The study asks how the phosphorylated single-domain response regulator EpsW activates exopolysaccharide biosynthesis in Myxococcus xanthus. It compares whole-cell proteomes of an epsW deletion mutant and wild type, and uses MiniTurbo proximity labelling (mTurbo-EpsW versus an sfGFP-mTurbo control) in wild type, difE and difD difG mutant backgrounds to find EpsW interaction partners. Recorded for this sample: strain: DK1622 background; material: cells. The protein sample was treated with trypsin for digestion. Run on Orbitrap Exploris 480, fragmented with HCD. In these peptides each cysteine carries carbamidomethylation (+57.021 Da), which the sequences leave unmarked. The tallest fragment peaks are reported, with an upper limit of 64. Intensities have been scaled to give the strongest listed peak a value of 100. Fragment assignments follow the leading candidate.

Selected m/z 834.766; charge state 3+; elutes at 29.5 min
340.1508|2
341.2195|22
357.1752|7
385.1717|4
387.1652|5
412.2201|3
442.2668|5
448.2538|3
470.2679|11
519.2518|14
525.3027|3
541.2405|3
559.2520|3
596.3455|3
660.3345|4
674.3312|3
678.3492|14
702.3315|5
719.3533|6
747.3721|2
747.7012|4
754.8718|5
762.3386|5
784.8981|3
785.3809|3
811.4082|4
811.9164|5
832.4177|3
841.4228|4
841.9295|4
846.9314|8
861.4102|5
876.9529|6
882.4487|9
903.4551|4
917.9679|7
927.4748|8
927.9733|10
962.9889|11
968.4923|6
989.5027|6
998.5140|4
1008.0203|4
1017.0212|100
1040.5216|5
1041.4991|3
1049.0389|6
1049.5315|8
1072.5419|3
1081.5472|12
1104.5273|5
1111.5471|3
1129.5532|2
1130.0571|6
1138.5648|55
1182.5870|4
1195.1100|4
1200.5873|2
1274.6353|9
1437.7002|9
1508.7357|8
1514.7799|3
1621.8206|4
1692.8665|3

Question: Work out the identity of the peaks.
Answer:
341.2195: b3
357.1752: internal INE
412.2201: internal PTAAA
442.2668: a4
470.2679: b4
519.2518: y5
525.3027: internal PTAAAL
719.3533: y13^2+
754.8718: y14^2+
762.3386: y7
811.4082: y15^2+
811.9164: y15^2+ 13C
846.9314: y16^2+
861.4102: y8
882.4487: y17^2+
917.9679: y18^2+
968.4923: y19^2+
989.5027: y9
1008.0203: y20-H2O^2+
1017.0212: y20^2+
1072.5419: y21-H2O^2+
1081.5472: y21^2+
1104.5273: y10
1129.5532: y22-H2O^2+
1130.0571: y22-NH3^2+
1138.5648: y22^2+
1195.1100: y23^2+
1200.5873: y11-NH3
1274.6353: y12
1437.7002: y13
1508.7357: y14
1621.8206: y15
1692.8665: y16

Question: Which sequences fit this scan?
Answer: IINEPTAAALAYGLDKVQDGGTER
Estimated confidence: very high
Probably mixed in: EFQTAATALESAVAAHAATPDATTR (3+), giving y4 448.2538, y6 660.3345, y8 832.4177, y9 903.4551, y11 1111.5471, y12 1182.5870